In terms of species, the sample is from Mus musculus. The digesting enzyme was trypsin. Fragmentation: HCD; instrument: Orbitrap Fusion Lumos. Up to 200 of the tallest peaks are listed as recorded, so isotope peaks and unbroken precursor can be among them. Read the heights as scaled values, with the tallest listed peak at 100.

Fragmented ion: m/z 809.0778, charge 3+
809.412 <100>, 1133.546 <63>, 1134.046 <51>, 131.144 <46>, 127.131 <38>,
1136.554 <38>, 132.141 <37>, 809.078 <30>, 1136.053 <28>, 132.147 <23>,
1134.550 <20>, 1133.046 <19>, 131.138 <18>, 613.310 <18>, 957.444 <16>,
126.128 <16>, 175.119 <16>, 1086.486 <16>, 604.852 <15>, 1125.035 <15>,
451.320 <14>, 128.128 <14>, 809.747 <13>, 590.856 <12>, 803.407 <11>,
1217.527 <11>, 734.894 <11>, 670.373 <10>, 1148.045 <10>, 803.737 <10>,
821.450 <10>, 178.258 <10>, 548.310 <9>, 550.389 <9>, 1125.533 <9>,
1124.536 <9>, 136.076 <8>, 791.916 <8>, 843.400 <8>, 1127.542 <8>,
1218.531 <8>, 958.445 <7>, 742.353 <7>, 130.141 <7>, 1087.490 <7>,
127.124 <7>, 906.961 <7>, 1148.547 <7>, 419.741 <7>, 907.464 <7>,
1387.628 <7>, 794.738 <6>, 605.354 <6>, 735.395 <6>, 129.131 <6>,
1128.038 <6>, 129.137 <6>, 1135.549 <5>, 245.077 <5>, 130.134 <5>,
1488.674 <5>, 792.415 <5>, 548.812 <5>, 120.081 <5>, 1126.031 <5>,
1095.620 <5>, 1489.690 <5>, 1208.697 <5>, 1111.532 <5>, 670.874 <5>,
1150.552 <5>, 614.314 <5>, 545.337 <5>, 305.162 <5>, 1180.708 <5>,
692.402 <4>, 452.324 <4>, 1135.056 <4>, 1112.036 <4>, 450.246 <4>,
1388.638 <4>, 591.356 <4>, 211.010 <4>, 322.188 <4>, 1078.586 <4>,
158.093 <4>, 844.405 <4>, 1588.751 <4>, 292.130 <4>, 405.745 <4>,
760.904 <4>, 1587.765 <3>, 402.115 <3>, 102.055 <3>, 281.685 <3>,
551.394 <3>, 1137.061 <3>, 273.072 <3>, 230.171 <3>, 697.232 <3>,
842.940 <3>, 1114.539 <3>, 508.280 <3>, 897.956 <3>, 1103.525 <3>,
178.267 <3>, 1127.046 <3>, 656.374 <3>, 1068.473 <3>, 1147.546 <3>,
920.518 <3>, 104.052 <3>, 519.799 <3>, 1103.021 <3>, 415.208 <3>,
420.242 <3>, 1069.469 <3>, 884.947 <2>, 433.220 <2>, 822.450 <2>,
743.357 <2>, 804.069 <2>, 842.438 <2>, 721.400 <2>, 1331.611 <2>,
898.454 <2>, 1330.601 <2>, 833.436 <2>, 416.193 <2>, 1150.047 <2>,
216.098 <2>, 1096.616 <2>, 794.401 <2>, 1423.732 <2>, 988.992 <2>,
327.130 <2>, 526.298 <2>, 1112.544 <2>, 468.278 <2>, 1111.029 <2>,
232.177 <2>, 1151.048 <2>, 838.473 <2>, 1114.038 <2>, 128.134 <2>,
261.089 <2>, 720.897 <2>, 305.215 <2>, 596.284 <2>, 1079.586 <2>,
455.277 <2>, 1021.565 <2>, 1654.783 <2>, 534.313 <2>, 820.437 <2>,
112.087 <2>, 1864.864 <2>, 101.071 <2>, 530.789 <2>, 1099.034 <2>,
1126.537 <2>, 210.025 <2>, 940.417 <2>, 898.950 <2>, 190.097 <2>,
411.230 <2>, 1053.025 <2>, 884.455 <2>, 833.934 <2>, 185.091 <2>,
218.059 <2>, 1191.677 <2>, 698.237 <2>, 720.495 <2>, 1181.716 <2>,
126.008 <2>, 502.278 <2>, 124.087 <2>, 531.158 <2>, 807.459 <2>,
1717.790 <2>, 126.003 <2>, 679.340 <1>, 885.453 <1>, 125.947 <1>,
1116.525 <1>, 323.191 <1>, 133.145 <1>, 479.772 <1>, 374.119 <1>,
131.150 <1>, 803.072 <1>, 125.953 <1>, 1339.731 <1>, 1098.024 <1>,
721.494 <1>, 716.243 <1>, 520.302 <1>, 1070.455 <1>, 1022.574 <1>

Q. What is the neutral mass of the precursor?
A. Applying (m/z − 1.00728) × 3 yields 2424.212 Da.

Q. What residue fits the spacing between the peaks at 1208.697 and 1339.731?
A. That is a gap of 131.034, so it matches methionine (M) (residue mass 131.040).

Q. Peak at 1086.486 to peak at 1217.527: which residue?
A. Between the peaks lies a gap of 131.041, matching methionine (M), for which the residue mass is 131.040.

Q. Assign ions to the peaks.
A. 175.119 y1 +R; 322.188 y2 +F; 450.246 y3 +Q; 613.310 y4 +Y; 742.353 y5 +E; 843.400 y6 +T; 957.444 y7 +N; 1086.486 y8 +E; 1217.527 y9 +M; 1330.601 y10 +L; 1387.628 y11 +G; 1488.674 y12 +T; 281.685 b2^2 +(+304.21)-TR; 838.473 b4 +FE; 419.741 b4^2; 519.799 b6^2 +VT; 1095.620 b7 +G; 548.310 b7^2; 1208.697 b8 +L; 604.852 b8^2; 1339.731 b9 +M; 670.373 b9^2; 734.894 b10^2 +E; 791.916 b11^2 +N; 842.438 b12^2 +T; 906.961 b13^2 +E; 158.093 y1-NH3; 305.162 y2-NH3; 433.220 y3-NH3; 596.284 y4-NH3; 940.417 y7-NH3; 1068.473 y8-H2O; 545.337 b2-NH3; 692.402 b3-NH3; 821.450 b4-NH3; 411.230 b4-NH3^2; 920.518 b5-NH3; 1021.565 b6-NH3; 1078.586 b7-NH3; 1191.677 b8-NH3; 833.436 b12-H2O^2; 897.956 b13-H2O^2; 1180.708 a8; 803.072 p-H2O^3; 803.407 p-NH3^3; 809.078 p^3; 216.098 internal-NT; 261.089 internal-ME; 292.130 internal-YQ; 101.071 immonium Q; 102.055 immonium E; 104.052 immonium M; 112.087 immonium R-NH3; 120.081 immonium F; 136.076 immonium Y; 305.215 whole tag; 126.128 tag reporter; 127.124 tag reporter; 127.131 tag reporter; 128.128 tag reporter; 128.134 tag reporter; 129.131 tag reporter; 129.137 tag reporter; 130.134 tag reporter; 130.141 tag reporter; 131.138 tag reporter; 131.144 tag reporter; 131.150 tag reporter; 132.141 tag reporter; 132.147 tag reporter; 133.145 tag reporter; 323.191 y2 iso1; 420.242 b4^2 iso1; 520.302 b6^2 iso1; 548.812 b7^2 iso1; 605.354 b8^2 iso1; 614.314 y4 iso1; 670.874 b9^2 iso1; 735.395 b10^2 iso1; 743.357 y5 iso1; 792.415 b11^2 iso1; 803.737 p-NH3^3 iso1; 804.069 p-NH3^3 iso2; 822.450 b4-NH3 iso1; 833.934 b12-H2O^2 iso1; 842.940 b12^2 iso1; 844.405 y6 iso1; 898.454 b13-H2O^2 iso1; 898.950 b13-H2O^2 iso2; 907.464 b13^2 iso1; 958.445 y7 iso1; 1022.574 b6-NH3 iso1; 1069.469 y8-H2O iso1; 1079.586 b7-NH3 iso1; 1087.490 y8 iso1; 1096.616 b7 iso1; 1181.716 a8 iso1; 1218.531 y9 iso1; 1331.611 y10 iso1; 1388.638 y11 iso1

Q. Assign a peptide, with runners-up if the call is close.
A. (+304.21)-TRFEVTGLMENTEYQFR
Confidence: firm
Next best: n/a

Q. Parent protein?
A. Titin (Ttn, A2ASS6), residues 21436 to 21452.

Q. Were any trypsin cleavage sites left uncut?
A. 1, located after R2.

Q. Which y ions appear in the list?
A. y1, y2, y3, y4, y5, y6, y7, y8, y9, y10, y11 and y12.